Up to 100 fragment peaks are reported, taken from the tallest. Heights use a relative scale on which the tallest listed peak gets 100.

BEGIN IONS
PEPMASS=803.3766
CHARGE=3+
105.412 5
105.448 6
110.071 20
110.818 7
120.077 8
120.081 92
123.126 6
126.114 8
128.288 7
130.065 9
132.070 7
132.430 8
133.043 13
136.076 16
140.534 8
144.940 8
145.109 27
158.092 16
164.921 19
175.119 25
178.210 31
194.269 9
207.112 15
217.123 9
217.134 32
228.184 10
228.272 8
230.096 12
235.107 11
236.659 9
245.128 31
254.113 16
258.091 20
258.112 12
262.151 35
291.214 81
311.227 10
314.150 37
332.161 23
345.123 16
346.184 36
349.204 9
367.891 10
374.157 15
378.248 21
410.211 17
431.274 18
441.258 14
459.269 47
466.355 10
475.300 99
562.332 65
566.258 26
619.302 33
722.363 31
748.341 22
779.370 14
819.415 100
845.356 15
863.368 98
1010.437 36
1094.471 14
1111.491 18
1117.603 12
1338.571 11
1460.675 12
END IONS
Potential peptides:
  (+144.10)-NSIC(+57.02)EDFTPFSFPC(+57.02)SPSK(+144.10) - 0.99
Theoretical neutral mass: 2407.1068 Da
Precursor mass error: +0.5 ppm
Intensity explained: 71%
Protein match: Disintegrin and metalloproteinase domain-containing protein 1b (Adam1b, Q8R534)
Species: Mus musculus
Precursor neutral mass: 2407.108 Da
Identified fragments:
819.42: y6
475.30: y3
863.37: b6
120.08: immonium F
291.21: y1
562.33: y4
459.27: b3
314.15: internal PFS-H2O
1010.44: b7
346.18: b2
619.30: b4
217.13: internal PF-CO
245.13: internal PF
722.36: y5
145.11: cleaved tag
332.16: internal PFS
748.34: b5
378.25: y2
258.09: internal PC(+57.02)
1111.49: b8
431.27: a3
410.21: y6++
345.12: internal PC(+57.02)S
845.36: b6-H2O
207.11: internal FS-CO
441.26: b3-H2O
133.04: immonium C(cam)
230.10: internal PC(+57.02)-CO
235.11: internal FS
1338.57: b10-NH3

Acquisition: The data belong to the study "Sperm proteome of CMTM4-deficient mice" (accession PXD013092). The sample was prepared from Mus musculus. Sample details: material: sperm; itraq mix: Cmtm4 knockout and wild type. Proteins were cut into peptides with trypsin. Acquired on Q Exactive.